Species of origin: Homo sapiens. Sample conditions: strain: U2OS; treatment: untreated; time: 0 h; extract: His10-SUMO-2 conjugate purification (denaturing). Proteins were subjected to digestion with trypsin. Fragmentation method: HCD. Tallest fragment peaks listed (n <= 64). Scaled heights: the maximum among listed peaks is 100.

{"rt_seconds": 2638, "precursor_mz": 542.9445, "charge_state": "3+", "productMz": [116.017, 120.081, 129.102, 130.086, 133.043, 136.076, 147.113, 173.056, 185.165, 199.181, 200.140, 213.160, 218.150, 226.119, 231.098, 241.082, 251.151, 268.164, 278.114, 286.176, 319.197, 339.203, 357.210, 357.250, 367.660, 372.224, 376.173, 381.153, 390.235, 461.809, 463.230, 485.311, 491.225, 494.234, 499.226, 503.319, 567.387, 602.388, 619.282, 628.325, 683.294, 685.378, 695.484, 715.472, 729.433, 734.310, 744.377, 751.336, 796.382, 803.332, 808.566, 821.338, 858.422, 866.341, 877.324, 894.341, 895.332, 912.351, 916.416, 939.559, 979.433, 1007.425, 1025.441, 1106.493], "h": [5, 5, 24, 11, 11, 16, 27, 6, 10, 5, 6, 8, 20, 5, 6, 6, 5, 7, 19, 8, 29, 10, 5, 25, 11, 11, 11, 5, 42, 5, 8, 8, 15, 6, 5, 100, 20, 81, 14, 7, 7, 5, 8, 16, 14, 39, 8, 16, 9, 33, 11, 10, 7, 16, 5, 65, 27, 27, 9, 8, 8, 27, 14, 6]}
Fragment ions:
129.102,y1-H2O
130.086,y1-NH3
133.043,imm. C(cam)
147.113,y1
185.165,internal-LV-CO
200.140,y2-H2O
213.160,internal-LV
218.150,y2
231.098,a2
241.082,b2-H2O
251.151,internal-LH
268.164,internal-LAT-H2O
286.176,internal-LAT
319.197,y3
367.660,b6-H2O 2+
372.224,y4-H2O
381.153,internal-HQD
390.235,y4
485.311,y5-H2O
491.225,b4-H2O
494.234,internal-LHQD
503.319,y5
602.388,y6
619.282,b5-H2O
628.325,y11 2+
715.472,y7
734.310,b6-H2O
894.341,b7-H2O
895.332,b7-NH3
912.351,b7
1007.425,b8-H2O
1025.441,b8
1106.493,b9-H2O
Ranked matches:
1. EELHQDC(cam)LVLATAK (prob. 99%)
Mods: carbamidomethylation on C7
Formula: C69H115N19O24S
Monoisotopic mass: 1625.8083 Da
Precursor error: +2.1 ppm
Bonds covered: 8 of 13
Source protein: Gem-associated protein 5 (GEMIN5, Q8TEQ6)
Protein positions: 861-874
Taxon: Homo sapiens
Residues the ladder does not order: E1-L3, H4-C7